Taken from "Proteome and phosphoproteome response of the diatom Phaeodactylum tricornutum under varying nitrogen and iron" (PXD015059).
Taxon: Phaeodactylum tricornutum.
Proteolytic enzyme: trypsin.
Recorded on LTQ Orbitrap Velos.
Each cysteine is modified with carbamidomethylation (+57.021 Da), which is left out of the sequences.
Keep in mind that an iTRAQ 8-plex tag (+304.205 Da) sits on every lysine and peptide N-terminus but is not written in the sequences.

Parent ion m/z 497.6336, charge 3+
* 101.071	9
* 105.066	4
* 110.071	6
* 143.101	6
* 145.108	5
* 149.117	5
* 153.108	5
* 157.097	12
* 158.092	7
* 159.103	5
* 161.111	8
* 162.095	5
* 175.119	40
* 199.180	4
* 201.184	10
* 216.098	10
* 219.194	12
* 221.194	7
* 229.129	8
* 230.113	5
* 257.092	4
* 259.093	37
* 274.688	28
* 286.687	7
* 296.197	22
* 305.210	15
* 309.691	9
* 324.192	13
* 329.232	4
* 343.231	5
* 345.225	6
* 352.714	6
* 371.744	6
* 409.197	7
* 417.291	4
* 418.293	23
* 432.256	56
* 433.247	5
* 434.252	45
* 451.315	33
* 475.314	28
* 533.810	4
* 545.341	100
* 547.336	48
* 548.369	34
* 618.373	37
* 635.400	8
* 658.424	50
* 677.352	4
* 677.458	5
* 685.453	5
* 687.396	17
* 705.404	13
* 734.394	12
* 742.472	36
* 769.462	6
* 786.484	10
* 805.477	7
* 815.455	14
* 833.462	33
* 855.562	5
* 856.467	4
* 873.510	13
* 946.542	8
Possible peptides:
#1 ELASQIISVAR (prob. 0.99)
PTMs: only the fixed ones; Formula: C58[13C]7H115N18[15N]O20; Calculated mass: 1489.8771 Da; Precursor mass error: +1.3 ppm; From protein: Helicase ATP-binding domain-containing protein (PTTT1_LOCUS47254, A0A8J9TXB1); Species: Phaeodactylum tricornutum; Precursor neutral mass: 1489.879 Da; Order taken from the database: V9-A10
Assigned peaks: Q immonium (101.071); y1-NH3 (158.092); y1 (175.119); internal SQ (216.098); y2-NH3 (229.129); whole tag (305.210); y3 (345.225); y4 (432.256); b1 (434.252); y5 (545.341); b2 (547.336); b3 (618.373); y6 (658.424); b4-H2O (687.396); b4 (705.404); y7-NH3 (769.462); y7 (786.484); b5-H2O (815.455); b5 (833.462); y8-NH3 (856.467); y8 (873.510); b6 (946.542)